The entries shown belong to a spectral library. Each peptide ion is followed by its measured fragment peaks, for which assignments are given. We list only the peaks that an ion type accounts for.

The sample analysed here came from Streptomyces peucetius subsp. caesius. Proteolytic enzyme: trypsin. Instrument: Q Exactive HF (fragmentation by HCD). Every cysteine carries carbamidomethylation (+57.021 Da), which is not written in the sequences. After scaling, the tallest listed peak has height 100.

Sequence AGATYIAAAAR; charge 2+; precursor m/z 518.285
74.061 5 imm(T)
86.097 13 imm(L/I)
101.072 8 a2
115.087 8 internal AA-28
129.066 25 b2
136.076 19 imm(Y)
143.082 7 internal AA
145.097 7 internal AT-28
155.082 23 internal AT-18
158.093 7 y1-17
173.092 11 internal AT
175.119 25 y1
200.103 23 b3
212.104 13 internal GAT-18
229.129 8 y2-17
230.114 8 internal GAT
237.123 22 internal TY-28
246.157 8 y2
247.108 6 internal TY-18
249.160 10 internal YI-28
265.120 12 internal TY
277.157 5 internal YI
283.140 27 b4-18
301.151 14 b4
317.194 9 y3
388.233 27 y4
409.734 4 y8-18^2
445.250 6 y9-18^2
446.204 15 b5-18
459.268 92 y5
464.216 4 b5
572.352 100 y6
735.417 59 y7
836.462 18 y8
Probability correct: 99%

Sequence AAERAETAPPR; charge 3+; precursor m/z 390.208
115.087 61 a2
143.082 16 b2
175.119 65 y1
272.173 72 y2
369.226 100 y3
504.767 21 y9-18^2
513.771 41 y9^2
549.288 34 y10^2
549.789 40 y10^2+i
628.306 19 b6
729.352 24 b7
Probability correct: 99%

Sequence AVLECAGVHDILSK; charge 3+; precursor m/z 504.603
110.072 11 imm(H)
129.066 9 internal AG
129.102 28 y1-18
130.087 14 y1-17
133.043 13 imm(C(cam))
143.118 100 a2
147.113 16 y1
171.113 32 b2
185.165 7 internal VL-28
201.123 6 internal LS
204.080 6 internal CA-28
213.160 4 internal VL
215.139 28 internal LE-28
216.135 8 y2-18
228.134 4 internal AGV
232.075 5 internal CA
234.145 24 y2
243.133 14 internal LE
253.093 7 internal HD
289.097 7 internal CAG
347.229 7 y3
356.703 4 y6^2
366.176 5 internal HDI
403.166 6 internal LEC
409.181 5 internal GVHD
460.314 6 y4
461.263 3 y9-18^2
470.267 4 y9^2
479.263 4 internal HDIL
550.281 11 y10^2
575.343 9 y5
605.799 10 y11-18^2
614.802 5 y11^2
671.346 6 y12^2
712.400 18 y6
811.463 3 y7
868.491 15 y8
939.527 12 y9
1099.559 8 y10
Probability correct: 99%

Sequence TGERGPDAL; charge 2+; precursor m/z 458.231
70.066 18 imm(P)
74.061 40 a1
84.045 14 imm(E-18)
86.097 100 imm(L/I)
102.055 6 imm(E)
131.082 10 a2
132.102 79 y1
159.077 18 b2
187.072 5 internal GE
203.139 23 y2
270.111 3 b3-18
348.160 5 b7-18^2
357.165 12 b7^2
383.676 6 b8-18^2
392.685 8 b8^2
426.215 6 b4-18
444.222 5 b4
501.242 7 b5
695.315 8 b7-18
713.322 43 b7
757.384 4 y7
784.363 18 b8
Probability correct: 99%